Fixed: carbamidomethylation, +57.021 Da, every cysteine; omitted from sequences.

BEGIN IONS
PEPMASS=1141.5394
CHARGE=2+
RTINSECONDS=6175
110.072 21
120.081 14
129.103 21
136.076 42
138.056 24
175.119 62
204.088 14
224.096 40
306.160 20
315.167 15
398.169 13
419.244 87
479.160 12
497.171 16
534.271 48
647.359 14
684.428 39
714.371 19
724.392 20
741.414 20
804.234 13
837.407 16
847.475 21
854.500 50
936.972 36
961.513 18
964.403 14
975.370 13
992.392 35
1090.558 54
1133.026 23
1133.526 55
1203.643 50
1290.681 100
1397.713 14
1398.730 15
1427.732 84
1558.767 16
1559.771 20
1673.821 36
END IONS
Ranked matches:
1. MYDSLNMHSLENSLIDIMR (very high)
Modifications: none; Precursor mass error: +4.4 ppm; Observed mass: 2281.064 Da
Matched peaks:
175.12  y1+
306.16  y2+
419.24  y3+
534.27  y4+
647.36  y5+
847.48  y7+
961.51  y8+
1090.56  y9+
1203.64  y10+
1290.68  y11+
1427.73  y12+
714.37  y12++
1558.77  y13+
936.97  y16++
497.17  b4+
992.39  b8+
479.16  b4-H2O+
975.37  b8-NH3+
964.40  a8+
1133.03  parent-NH3++
315.17  SLN internal
110.07  imm(H)
136.08  imm(Y)
1133.53  parent-NH3++ 13C
1559.77  y13+ 13C

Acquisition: Organism(s): Homo sapiens. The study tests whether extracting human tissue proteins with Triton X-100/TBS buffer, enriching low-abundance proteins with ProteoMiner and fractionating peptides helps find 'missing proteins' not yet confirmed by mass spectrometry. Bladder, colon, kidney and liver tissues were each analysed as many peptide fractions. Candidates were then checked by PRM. The proteins underwent trypsin digestion. The method of fragmentation was HCD.